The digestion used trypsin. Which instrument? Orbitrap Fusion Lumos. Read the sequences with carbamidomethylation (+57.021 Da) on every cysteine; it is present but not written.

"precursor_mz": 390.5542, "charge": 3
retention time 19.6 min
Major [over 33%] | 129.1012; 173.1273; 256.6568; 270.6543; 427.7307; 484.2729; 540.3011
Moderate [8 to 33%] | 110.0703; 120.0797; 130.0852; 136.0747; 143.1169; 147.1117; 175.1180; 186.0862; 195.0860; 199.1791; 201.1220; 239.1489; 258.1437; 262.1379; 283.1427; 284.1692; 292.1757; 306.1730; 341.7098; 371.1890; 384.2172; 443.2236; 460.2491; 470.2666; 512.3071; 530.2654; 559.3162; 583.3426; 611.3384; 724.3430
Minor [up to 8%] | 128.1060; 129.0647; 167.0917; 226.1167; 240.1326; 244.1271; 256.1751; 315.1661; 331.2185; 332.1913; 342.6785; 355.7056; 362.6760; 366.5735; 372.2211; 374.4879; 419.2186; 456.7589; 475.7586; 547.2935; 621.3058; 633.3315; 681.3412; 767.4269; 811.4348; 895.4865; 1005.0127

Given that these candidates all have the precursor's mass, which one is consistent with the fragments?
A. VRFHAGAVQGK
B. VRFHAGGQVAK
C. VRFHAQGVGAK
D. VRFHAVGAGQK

Candidate D: VRFHAVGAGQK.

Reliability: very high, 99%
Identified fragments: {"y1": 147.1117, "y3": 332.1913, "y5": 460.2491, "y6": 559.3162, "b2": 256.1751, "b4": 540.3011, "b4++": 270.6543, "b5": 611.3384, "b5++": 306.1730, "b6++": 355.7056, "b7": 767.4269, "b7++": 384.2172, "b9": 895.4865, "y1-H2O": 129.1012, "y1-NH3": 130.0852, "y2-NH3": 258.1437, "y3-NH3": 315.1661, "y5-NH3": 443.2236, "b2-NH3": 239.1489, "b2-NH3++": 120.0797, "b4-NH3++": 262.1379, "a4": 512.3071, "a5": 583.3426, "internal-GAG": 186.0862, "immonium H": 110.0703}